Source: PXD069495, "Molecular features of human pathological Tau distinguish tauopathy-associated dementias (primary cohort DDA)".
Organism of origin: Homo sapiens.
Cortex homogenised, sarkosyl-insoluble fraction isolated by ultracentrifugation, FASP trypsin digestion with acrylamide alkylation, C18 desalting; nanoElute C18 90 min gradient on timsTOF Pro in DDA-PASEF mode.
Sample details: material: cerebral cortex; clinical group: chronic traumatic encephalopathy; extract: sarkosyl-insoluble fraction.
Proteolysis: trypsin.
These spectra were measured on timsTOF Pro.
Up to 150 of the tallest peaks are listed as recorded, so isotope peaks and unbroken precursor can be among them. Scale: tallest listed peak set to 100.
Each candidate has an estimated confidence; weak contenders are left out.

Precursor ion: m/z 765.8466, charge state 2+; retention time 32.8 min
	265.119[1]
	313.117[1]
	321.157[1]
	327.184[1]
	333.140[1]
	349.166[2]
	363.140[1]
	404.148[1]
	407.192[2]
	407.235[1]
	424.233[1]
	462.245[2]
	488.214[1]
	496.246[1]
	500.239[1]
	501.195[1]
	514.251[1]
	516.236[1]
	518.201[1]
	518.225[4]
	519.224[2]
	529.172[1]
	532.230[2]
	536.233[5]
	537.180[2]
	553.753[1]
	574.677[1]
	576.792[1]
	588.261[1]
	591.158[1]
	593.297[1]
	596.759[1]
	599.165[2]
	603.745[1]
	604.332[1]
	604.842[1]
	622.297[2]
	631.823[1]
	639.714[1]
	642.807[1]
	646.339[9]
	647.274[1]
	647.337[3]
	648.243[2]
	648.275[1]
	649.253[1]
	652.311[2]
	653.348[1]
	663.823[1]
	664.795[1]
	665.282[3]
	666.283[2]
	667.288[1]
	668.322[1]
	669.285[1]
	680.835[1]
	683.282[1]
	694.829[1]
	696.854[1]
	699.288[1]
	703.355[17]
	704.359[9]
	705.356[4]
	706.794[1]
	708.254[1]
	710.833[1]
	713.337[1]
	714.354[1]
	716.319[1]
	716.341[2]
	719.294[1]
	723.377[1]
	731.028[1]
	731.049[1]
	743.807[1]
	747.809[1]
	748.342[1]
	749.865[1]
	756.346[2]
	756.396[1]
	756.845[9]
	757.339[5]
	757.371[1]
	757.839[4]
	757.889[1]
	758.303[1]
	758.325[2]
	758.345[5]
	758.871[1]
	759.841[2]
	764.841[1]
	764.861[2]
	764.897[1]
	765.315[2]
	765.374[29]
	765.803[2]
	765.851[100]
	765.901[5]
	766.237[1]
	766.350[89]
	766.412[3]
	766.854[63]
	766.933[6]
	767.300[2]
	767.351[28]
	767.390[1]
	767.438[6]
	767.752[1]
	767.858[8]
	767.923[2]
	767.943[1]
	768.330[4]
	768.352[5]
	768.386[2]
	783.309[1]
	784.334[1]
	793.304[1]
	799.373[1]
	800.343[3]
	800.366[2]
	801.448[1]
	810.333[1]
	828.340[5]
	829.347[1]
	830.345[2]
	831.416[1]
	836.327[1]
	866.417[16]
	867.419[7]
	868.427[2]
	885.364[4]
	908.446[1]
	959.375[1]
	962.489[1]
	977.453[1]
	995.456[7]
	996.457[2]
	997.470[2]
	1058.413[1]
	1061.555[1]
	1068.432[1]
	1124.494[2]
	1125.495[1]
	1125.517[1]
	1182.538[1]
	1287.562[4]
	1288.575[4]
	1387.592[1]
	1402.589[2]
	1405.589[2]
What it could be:
* KDYEEYGPSIC(+71.04)R - firm, 99%
Modifications: propionamide on C11
Share of listed intensity explained: 69%
Bonds covered: 9 of 11
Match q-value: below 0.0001
Protein's organism: Homo sapiens
Residues the ladder does not order: P8-S9, C11-R12
Ion assignments: y2 (349.166), b3 (407.192), y3 (462.245), b4-H2O (518.225), b4-H2O M+1 (519.224), b4 (536.233), int DYEE (537.180), y9-H2O²⁺ (553.753), y5 (646.339), b5-H2O (647.274), y5 M+1 (647.337), b5-NH3 (648.243), b5-NH3 M+1 (649.253), b5 (665.282), b5 M+1 (666.283), b5 M+2 (667.288), y6 (703.355), y6 M+1 (704.359), y6 M+2 (705.356), precursor-H2O²⁺ (756.845), precursor-H2O²⁺ M+1 (757.339), precursor-H2O²⁺ M+2 (757.839), precursor²⁺ (765.851), precursor²⁺ M+1 (766.350), precursor²⁺ M+2 (766.854), precursor²⁺ M+3 (767.351), a6 (800.343), b6-H2O (810.333), b6 (828.340), b6 M+1 (829.347), y7 (866.417), y7 M+1 (867.419), y7 M+2 (868.427), b7 (885.364), y8-H2O (977.453), y8 (995.456), y8 M+1 (996.457), y9 (1124.494), y9 M+1 (1125.495), b10 (1182.538), y10 (1287.562), y10 M+1 (1288.575), y11 (1402.589)